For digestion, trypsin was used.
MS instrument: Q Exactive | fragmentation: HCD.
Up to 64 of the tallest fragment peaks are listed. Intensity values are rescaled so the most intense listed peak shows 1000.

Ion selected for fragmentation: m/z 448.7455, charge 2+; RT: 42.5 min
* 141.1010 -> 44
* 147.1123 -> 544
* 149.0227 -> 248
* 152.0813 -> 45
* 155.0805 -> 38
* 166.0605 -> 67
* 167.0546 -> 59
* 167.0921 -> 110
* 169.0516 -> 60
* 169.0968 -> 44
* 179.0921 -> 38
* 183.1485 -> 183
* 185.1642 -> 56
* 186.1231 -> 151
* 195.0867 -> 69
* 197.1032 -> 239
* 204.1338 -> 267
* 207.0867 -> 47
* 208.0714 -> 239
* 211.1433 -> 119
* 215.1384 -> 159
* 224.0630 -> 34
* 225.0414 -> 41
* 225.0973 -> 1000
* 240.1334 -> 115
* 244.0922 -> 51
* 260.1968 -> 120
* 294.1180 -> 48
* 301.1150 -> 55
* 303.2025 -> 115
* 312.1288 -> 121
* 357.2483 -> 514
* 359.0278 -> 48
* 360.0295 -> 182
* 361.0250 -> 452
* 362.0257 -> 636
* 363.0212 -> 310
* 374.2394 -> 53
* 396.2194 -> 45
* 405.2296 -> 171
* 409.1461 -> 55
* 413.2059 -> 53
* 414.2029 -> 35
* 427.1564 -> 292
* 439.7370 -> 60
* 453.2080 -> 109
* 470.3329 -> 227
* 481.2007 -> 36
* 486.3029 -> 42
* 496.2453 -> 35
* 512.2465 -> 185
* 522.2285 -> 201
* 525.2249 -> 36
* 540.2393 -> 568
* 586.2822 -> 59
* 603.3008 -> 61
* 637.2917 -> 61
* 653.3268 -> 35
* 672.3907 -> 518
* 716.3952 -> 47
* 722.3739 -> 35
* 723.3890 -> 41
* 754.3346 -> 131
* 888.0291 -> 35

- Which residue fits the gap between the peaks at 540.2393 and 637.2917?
  The gap is 97.0524, which matches proline (P), residue mass 97.0528.

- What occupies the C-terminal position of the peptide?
  That is lysine (K).

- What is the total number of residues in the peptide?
  It has 8 residues.

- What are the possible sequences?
  SHSDLPLK 99%

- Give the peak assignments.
  b2 = 225.0973 | b5 = 540.2393 | y1 = 147.1123 | y6 = 672.3907 | y3 = 357.2483 | b4 = 427.1564 | a2 = 197.1032 | y4 = 470.3329 | b5-H2O = 522.2285 | a5 = 512.2465 | internal-LP-CO = 183.1485 | y7++ = 405.2296 | b3 = 312.1288 | y2 = 260.1968 | internal-LP = 211.1433 | internal-HSDL = 453.2080 | b6 = 637.2917 | p-H2O++ = 439.7370 | b4-H2O = 409.1461 | b3-H2O = 294.1180 | b2-H2O = 207.0867 | y7-H2O++ = 396.2194

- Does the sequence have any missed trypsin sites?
  None present.